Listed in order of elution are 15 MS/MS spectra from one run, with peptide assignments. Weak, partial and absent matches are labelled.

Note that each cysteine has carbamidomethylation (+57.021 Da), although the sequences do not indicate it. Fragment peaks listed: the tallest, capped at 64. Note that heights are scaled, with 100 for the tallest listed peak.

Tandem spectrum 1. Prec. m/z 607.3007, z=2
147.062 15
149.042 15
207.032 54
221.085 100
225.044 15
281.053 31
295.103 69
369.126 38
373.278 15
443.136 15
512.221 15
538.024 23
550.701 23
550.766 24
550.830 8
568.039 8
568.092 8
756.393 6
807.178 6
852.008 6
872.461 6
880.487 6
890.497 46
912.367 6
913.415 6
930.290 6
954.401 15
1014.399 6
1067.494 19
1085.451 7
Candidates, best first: none found

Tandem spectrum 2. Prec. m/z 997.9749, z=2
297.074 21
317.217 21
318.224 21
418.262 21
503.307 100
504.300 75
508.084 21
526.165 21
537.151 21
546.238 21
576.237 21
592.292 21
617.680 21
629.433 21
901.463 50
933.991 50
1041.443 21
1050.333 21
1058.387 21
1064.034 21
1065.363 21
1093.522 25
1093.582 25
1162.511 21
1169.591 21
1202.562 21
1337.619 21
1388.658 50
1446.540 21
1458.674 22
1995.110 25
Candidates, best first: unknown

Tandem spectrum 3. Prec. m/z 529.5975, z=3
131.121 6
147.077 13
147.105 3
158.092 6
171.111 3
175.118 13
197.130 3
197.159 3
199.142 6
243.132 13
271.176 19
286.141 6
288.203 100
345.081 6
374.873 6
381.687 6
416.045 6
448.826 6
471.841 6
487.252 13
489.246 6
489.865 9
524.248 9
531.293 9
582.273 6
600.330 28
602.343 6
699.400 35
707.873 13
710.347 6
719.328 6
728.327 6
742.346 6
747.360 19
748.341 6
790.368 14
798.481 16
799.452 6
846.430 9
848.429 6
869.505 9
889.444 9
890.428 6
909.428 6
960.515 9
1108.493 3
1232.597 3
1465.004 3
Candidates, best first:
1) SSASGHTIVSEENLR - likely
Peak annotations:
- y2, 288.203
- y6, 747.360
- y2-NH3, 271.176
- a2, 147.077
- y1, 175.118
- y4, 531.293
- y7, 846.430
- b10-H2O, 909.428
- y1-NH3, 158.092

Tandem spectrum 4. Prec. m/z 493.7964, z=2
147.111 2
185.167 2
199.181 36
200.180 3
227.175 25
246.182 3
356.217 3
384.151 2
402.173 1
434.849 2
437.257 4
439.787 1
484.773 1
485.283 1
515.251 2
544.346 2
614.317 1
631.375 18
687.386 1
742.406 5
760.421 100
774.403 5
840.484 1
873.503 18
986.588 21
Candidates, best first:
1) LLESNAIVK - very likely
Peak annotations:
- y7, 760.421
- a2, 199.181
- b2, 227.175
- precursor, 986.588
- y8, 873.503
- y6, 631.375
- y7-H2O, 742.406
- y8++, 437.257
- b3, 356.217
- y2, 246.182
- y5, 544.346
- y1, 147.111
- precursor-NH3++, 485.283
- b8, 840.484

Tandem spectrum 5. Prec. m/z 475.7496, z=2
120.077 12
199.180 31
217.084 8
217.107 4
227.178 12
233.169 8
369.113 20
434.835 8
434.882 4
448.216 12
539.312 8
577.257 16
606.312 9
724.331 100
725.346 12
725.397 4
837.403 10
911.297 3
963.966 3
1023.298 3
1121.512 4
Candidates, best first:
1) IIFEDGTR - very likely
Peak annotations:
- y6, 724.331
- a2, 199.180
- y5, 577.257
- b2, 227.178
- y4, 448.216
- y7, 837.403

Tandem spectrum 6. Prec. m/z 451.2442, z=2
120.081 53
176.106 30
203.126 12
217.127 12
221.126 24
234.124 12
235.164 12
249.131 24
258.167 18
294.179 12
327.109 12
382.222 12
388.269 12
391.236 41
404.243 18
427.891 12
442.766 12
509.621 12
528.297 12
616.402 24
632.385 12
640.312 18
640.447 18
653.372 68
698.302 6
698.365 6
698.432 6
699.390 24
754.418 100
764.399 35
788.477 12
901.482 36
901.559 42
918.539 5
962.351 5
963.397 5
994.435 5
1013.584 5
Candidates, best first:
1) FTVYPFK - toss-up
Peak annotations:
- y6, 754.418
- y5, 653.372
- imm(F), 120.081
- y3, 391.236
- precursor, 901.482
- a2, 221.126
- y2, 294.179

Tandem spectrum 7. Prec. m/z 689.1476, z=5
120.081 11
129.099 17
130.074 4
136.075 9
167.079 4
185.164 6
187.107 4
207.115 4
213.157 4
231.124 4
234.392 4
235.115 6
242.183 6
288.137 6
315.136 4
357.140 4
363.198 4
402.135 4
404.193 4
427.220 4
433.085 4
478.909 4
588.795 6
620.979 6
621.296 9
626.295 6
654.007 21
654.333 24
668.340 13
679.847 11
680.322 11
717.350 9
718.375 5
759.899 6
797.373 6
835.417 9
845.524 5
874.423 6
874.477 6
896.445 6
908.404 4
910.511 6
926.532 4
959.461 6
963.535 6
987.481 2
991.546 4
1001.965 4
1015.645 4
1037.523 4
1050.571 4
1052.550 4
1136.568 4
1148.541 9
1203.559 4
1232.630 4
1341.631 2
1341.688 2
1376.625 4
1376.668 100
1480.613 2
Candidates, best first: unassigned

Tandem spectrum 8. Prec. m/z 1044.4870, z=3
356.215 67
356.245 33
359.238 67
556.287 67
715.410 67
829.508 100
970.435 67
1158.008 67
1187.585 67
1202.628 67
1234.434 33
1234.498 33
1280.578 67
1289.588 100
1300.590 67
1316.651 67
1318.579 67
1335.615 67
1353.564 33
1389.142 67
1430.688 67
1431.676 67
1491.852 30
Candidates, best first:
1) LLEAESDGENKEDNSALDDEELNEILAR - toss-up
Peak annotations:
- b3, 356.215
- y3, 359.238
- b5, 556.287
- y6, 715.410
- y11, 1316.651

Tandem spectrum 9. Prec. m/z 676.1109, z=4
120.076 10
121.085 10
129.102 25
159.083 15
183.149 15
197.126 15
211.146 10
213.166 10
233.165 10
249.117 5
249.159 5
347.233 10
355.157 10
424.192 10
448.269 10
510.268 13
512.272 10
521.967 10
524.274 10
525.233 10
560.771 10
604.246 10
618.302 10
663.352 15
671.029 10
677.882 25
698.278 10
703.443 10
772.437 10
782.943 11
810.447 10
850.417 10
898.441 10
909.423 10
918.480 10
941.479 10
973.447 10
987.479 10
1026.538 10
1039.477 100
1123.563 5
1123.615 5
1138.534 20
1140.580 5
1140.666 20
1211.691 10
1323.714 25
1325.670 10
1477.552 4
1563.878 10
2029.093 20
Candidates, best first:
1) SRLFASFDDVPIAAASIGQVHTAVTK - toss-up
Peak annotations:
- b9, 1039.477
- y1-H2O, 129.102
- b10, 1138.534
- y3, 347.233
- y16+++, 521.967
- b10-H2O++, 560.771
- b11++, 618.302
- y12, 1211.691
- y16, 1563.878
- y11-NH3, 1123.615

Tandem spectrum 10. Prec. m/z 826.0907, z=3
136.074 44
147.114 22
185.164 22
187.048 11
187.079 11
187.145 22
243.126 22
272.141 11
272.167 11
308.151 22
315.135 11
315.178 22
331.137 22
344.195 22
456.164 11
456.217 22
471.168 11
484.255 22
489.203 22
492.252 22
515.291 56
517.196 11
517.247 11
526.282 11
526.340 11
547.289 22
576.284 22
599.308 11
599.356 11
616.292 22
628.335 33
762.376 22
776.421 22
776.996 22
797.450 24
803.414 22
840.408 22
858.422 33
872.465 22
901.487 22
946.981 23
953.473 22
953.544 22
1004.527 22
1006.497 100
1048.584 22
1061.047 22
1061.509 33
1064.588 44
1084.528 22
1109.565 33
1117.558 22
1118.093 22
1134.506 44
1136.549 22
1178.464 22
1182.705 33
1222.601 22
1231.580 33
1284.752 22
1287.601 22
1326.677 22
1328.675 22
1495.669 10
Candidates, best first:
1) ELINNSGLKLYPFEDLDPAAEK - likely
Peak annotations:
- y5, 515.291
- imm(Y), 136.074
- y8, 858.422
- y11, 1231.580
- y17++, 946.981
- y1, 147.114
- y11++, 616.292
- y8-H2O, 840.408
- y19++, 1061.047
- y20++, 1117.558

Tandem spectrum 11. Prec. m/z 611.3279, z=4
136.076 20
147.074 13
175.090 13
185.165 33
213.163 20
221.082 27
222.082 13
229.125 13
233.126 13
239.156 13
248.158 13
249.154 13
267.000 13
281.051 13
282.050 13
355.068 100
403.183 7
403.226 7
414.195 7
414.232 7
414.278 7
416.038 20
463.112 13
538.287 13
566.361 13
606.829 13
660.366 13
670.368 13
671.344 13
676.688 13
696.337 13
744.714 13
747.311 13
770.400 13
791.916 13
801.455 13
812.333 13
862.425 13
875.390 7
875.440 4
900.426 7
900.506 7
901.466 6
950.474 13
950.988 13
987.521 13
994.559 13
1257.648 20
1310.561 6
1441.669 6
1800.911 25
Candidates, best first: none found

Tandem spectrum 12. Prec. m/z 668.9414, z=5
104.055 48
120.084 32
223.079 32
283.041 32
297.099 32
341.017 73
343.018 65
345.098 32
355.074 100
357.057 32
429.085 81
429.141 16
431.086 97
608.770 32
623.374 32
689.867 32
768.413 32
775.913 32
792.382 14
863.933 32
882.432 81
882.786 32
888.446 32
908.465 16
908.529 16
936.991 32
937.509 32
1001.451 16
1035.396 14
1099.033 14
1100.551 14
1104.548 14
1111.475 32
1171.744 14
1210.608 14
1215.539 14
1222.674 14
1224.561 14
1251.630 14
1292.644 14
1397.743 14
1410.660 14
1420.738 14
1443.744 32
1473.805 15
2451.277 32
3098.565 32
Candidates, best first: not identified

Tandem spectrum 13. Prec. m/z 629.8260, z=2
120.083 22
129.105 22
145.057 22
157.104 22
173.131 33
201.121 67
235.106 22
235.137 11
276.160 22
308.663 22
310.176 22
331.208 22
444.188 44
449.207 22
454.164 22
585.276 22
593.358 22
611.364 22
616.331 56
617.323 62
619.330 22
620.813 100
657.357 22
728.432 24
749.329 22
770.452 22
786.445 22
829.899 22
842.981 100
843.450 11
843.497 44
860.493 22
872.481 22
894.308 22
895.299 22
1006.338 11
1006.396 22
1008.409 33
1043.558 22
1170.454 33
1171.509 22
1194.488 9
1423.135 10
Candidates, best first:
1) QSSWLSFLYK - likely
Peak annotations:
- precursor-H2O++, 620.813
- imm(F), 120.083
- y2, 310.176
- b5-NH3, 585.276
- y5, 657.357
- y6, 770.452
- y8, 1043.558

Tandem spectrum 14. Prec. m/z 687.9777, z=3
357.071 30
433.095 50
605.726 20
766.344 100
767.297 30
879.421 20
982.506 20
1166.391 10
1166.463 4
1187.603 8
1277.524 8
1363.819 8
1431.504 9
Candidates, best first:
1) MFDAACALAMTIFDSQNR - toss-up
Peak annotations:
- y6, 766.344
- b7, 767.297
- y7, 879.421

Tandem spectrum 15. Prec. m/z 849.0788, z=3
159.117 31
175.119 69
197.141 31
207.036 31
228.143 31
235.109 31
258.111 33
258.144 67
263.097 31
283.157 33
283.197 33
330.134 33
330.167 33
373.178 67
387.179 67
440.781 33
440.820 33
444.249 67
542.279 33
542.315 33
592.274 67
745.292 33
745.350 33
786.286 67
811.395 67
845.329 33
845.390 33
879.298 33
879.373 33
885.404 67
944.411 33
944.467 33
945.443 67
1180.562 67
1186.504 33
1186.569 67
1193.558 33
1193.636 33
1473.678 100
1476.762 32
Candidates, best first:
1) SVDAVVSLTAEGMVMGLMHPVMDR - likely
Peak annotations:
- y13, 1473.678
- y1, 175.119
- b4, 373.178
- y7, 885.404
- y10, 1186.569
- internal-AEG, 258.111
- y17++, 944.467

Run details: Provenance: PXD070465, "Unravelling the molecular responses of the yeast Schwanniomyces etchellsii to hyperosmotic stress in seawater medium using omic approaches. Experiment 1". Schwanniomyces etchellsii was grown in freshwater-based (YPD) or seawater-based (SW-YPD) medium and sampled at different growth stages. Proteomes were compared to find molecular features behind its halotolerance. The digesting enzyme was trypsin. Acquired on TripleTOF 6600+.